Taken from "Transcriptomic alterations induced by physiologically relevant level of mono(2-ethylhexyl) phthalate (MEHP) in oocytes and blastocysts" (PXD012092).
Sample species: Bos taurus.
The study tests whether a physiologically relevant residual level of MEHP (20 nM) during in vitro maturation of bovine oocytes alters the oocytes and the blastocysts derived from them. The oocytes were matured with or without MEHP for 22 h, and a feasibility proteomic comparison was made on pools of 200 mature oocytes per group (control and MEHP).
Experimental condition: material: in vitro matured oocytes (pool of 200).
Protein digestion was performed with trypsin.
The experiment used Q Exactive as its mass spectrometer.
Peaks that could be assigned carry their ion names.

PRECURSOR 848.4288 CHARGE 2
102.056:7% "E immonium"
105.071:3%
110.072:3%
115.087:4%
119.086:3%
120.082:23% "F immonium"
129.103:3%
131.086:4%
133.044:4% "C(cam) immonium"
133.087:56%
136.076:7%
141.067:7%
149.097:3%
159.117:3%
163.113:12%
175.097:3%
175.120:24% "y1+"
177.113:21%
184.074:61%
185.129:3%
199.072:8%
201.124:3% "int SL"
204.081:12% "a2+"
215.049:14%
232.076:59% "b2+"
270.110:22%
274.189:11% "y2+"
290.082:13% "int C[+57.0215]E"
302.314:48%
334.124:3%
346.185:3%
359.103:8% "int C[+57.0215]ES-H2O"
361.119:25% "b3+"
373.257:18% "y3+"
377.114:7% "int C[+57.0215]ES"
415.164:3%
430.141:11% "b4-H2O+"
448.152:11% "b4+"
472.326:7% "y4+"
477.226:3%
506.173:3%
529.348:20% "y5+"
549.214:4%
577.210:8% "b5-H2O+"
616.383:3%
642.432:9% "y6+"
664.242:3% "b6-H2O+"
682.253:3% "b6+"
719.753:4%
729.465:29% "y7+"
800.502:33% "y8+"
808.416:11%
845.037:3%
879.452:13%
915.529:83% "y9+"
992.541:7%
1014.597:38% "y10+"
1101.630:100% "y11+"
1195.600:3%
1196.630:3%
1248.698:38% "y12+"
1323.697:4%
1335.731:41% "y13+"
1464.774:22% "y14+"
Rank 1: AC[+57.0215]ESFSVDASLGVVVR [0.99]
Modified residues: carbamidomethylation on C2 | Molecular formula: C72H118N20O25S | Calculated mass: 1694.8298 Da | Intensity explained: 65% | Bonds covered: 14 of 15 | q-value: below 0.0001 | Source protein: Protein-arginine deiminase (PADI6, A0AAA9TGP5) | Species: Bos taurus | Order not shown by the fragments: A1-C2